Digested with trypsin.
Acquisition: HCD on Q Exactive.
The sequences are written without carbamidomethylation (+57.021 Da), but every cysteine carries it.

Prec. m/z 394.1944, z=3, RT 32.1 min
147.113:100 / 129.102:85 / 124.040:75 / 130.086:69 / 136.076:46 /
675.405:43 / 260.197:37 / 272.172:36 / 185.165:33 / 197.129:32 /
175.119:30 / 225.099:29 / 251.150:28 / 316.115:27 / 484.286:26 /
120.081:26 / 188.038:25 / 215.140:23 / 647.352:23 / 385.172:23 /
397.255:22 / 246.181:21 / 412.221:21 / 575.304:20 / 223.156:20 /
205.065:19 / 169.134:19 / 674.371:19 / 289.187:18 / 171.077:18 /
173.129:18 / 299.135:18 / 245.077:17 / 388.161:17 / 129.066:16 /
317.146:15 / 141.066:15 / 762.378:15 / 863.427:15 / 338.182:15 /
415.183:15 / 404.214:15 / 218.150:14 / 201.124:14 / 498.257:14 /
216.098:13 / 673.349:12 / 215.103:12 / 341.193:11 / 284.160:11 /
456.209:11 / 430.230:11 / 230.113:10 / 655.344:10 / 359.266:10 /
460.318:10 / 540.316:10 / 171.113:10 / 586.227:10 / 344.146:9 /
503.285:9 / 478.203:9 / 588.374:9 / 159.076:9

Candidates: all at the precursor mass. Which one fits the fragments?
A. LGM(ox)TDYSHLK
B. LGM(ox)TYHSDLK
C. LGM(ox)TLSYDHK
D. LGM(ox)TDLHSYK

A, that is, LGM(ox)TDYSHLK.

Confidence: very strong, 99%
Marked peaks:
147.113 → y1
129.102 → y1-18
130.086 → y1-17
136.076 → imm(Y)
260.197 → y2
484.286 → y4
647.352 → y5
397.255 → y3
388.161 → int YSH
762.378 → y6
863.427 → y7
338.182 → int SHL
171.113 → b2